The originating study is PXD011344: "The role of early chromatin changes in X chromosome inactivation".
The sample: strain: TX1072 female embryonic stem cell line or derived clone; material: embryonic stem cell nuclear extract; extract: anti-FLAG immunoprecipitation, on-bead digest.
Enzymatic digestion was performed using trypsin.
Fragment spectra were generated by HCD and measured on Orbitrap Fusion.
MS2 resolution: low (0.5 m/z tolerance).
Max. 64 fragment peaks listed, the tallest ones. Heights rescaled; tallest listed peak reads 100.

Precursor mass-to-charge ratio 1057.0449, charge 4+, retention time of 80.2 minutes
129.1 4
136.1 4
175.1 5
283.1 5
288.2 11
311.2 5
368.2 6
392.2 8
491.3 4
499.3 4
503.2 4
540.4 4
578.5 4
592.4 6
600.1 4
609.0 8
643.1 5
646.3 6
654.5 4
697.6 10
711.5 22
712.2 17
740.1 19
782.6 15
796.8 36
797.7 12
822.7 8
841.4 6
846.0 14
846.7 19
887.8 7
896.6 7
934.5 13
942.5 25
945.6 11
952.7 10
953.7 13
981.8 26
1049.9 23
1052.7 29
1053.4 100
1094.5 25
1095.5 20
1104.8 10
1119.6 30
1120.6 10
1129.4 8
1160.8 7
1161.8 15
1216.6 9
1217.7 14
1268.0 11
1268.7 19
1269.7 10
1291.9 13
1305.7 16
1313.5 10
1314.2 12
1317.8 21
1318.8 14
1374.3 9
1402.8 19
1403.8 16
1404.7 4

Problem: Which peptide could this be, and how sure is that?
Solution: RGILTLKYPIEHGIVTNWDDMEKIWHHTFYNELR
Reliability: secure, 99%

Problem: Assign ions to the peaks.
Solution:
mz,ion
129.1,a1
136.1,imm(Y)
175.1,y1
288.2,y2
392.2,b7(2+)
540.4,y8(2+)
578.5,b10(2+)
609.0,y9(2+)
643.1,b11(2+)
654.5,b6
711.5,b12(2+)
740.1,b13(2+)
782.6,b7
796.8,b14(2+)
822.7,y12(2+)
841.4,y6
846.0,y19(3+) or b15(2+)
896.6,b16(2+)
942.5,y7
945.6,b8
952.7,y14(2+)
953.7,b17(2+)
1049.9,b26(3+)
1052.7,parent-H2O(4+)
1094.5,y26(3+)
1160.8,y17(2+)
1161.8,b20(2+)
1216.6,y9
1217.7,y18(2+)
1268.0,y19(2+)
1291.9,b22(2+)
1313.5,b32(3+)
1317.8,y20(2+)
1374.3,y21(2+)
1402.8,y10 or y22(2+)

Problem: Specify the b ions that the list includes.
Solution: b6, b7, b8, b10, b11, b12, b13, b14, b16, b17, b20, b22, b26 and b32.

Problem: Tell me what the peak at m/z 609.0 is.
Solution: m/z 609.0 = y9(2+); the last 9 residues (HHTFYNELR), charge 2+.